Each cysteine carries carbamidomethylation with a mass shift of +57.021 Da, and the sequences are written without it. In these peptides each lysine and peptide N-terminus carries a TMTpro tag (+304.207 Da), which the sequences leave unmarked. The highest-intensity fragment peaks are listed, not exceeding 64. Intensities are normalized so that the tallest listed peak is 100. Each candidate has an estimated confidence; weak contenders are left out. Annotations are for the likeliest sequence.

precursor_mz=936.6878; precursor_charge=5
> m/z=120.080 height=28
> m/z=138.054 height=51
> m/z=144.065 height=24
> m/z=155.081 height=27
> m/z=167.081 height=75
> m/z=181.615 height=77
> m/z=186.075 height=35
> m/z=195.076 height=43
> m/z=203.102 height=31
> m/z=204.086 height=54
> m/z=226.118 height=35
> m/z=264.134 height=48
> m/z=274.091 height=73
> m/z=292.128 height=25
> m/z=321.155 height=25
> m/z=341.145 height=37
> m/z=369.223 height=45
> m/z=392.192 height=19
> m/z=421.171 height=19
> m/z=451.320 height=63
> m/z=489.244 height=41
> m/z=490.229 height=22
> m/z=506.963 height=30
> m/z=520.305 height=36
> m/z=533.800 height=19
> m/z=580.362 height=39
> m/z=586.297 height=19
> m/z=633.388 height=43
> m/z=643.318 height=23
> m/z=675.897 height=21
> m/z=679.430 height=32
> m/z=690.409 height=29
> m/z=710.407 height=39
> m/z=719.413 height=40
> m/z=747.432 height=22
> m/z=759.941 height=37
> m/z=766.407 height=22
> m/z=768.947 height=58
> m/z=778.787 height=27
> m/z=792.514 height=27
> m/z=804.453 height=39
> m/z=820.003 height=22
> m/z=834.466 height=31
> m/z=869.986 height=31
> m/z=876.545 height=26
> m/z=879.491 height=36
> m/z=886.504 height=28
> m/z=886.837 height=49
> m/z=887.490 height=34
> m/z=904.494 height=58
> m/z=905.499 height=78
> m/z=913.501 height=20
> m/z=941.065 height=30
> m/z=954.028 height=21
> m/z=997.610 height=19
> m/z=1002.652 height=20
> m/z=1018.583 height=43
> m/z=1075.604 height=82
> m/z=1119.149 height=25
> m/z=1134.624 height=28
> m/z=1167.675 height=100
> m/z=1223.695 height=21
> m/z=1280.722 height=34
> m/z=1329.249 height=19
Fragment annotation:
m/z 120.080: immonium F
m/z 155.081: internal-GP
m/z 226.118: internal-PGA
m/z 341.145: internal-EPGG
m/z 451.320: y1
m/z 520.305: b3
m/z 580.362: y2
m/z 633.388: b4
m/z 679.430: y3
m/z 690.409: b5
m/z 747.432: b6
m/z 778.787: y18+++
m/z 792.514: y4
m/z 804.453: b7
m/z 820.003: y11++
m/z 876.545: y12++
m/z 886.504: y21+++
m/z 886.837: y21+++ M+1
m/z 887.490: b8-H2O
m/z 905.499: b8
m/z 941.065: y13++
m/z 997.610: y14++
m/z 1002.652: y6
m/z 1018.583: b9
m/z 1075.604: b10
m/z 1119.149: y17++
m/z 1167.675: y18++
m/z 1223.695: y19-NH3++
m/z 1280.722: y20++
m/z 1329.249: y21++
Best hit: GGTLGGGTLGPPS[Phospho]PPGAPS[Phospho]PPEPGGEIELVFRPHPLLVEK, confident
Formula: C194[13C]14H332N48[15N]4O65P2
Calculated mass: 4678.4098 Da
Precursor error: -1.5 ppm
Matched intensity: 47%
Bond coverage: 21 of 39
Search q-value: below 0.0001
Protein match: E3 ubiquitin-protein ligase RING1 (RING1, Q06587)
Residues: 236-275
Organism: Homo sapiens
Measured neutral mass: 4678.403 Da

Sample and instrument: The material is from Homo sapiens. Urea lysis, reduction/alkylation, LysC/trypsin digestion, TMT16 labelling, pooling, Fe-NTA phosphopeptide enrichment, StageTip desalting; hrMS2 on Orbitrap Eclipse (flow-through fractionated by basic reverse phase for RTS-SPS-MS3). Recorded for this sample: strain: RPE1; material: cells; tmt mix: wild type and Cdh1 mutant, barasertib and untreated. The proteins were cleaved with trypsin. Spectra were recorded on Orbitrap Eclipse using HCD fragmentation.